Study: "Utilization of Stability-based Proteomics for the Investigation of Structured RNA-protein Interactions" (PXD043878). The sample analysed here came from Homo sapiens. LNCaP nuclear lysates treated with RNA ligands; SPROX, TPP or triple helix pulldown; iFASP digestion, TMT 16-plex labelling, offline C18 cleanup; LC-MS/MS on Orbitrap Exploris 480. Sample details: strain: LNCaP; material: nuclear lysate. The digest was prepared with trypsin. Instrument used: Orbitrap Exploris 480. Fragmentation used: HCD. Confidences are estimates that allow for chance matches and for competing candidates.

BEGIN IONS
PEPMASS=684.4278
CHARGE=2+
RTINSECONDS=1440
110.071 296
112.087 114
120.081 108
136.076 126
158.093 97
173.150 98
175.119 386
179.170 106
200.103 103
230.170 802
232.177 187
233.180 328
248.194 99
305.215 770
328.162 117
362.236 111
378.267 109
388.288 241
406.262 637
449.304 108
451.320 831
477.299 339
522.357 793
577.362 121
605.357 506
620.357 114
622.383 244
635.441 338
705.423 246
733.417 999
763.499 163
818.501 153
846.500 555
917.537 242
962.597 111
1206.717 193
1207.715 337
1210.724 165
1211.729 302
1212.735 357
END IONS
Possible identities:
1. [TMTpro]-TAQQIAK[TMTpro] (confidence 0.99)
PTMs: a TMTpro tag on the N-terminus and a TMTpro tag on K7
Formula: C48[13C]14H108N12[15N]4O17
Calculated monoisotopic mass: 1366.8429 Da
Mass error: -1.4 ppm
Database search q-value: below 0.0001
Assigned peaks:
| m/z | ion |
|---|---|
| 451.320 | y1 |
| 522.357 | y2 |
| 635.441 | y3 |
| 763.499 | y4 |
| 962.597 | y6 |
| 406.262 | b1 |
| 477.299 | b2 |
| 605.357 | b3 |
| 733.417 | b4 |
| 846.500 | b5 |
| 917.537 | b6 |
| 378.267 | a1 |
| 449.304 | a2 |
| 577.362 | a3 |
| 705.423 | a4 |
| 818.501 | a5 |
| 200.103 | int(AQ) |
| 328.162 | int(AQQ) |
| 305.215 | cleaved tag |